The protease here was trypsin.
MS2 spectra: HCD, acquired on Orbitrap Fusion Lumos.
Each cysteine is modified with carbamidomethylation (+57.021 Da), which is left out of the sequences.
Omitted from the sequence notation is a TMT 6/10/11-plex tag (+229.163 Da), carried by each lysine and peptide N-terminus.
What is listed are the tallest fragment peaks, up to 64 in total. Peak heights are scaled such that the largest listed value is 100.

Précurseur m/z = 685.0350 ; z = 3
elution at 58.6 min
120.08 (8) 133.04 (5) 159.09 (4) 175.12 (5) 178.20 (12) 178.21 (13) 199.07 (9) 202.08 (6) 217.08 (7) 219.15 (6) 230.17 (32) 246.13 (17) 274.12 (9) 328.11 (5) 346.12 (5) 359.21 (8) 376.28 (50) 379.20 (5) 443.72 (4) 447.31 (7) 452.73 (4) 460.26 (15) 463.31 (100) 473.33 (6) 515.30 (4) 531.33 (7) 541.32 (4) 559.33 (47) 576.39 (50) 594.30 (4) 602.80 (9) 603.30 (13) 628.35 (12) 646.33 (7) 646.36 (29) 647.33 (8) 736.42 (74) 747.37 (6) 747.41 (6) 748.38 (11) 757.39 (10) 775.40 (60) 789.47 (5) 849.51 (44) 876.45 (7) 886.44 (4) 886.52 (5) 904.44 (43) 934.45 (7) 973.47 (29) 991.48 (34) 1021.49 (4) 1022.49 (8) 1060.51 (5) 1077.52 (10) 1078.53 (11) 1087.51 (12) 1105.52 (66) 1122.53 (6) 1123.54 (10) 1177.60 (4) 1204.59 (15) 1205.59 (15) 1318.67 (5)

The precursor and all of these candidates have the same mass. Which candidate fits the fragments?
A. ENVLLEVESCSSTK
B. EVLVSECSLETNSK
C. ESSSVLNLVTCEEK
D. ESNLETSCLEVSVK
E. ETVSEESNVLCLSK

The peptide is ETVSEESNVLCLSK (E).

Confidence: 99%
Peak identities: C(cam) immonium 133.04 | int. SE-H2O 199.07 | int. SN 202.08 | int. SE 217.08 | intact tag 230.17 | int. LC-CO 246.13 | int. LC 274.12 | int. SEE-H2O 328.11 | int. SEE 346.12 | b1 359.21 | y1 376.28 | b2 460.26 | y2 463.31 | a3 531.33 | b3-H2O 541.32 | b3 559.33 | y3 576.39 | b4-H2O 628.35 | b4 646.36 | y4 736.42 | a5 747.41 | b5-H2O 757.39 | b5 775.40 | y5 849.51 | a6 876.45 | b6-H2O 886.44 | b6 904.44 | b7-H2O 973.47 | b7 991.48 | a8 1077.52 | a8 M+1 1078.53 | b8-H2O 1087.51 | b8 1105.52 | b9 1204.59 | b9 M+1 1205.59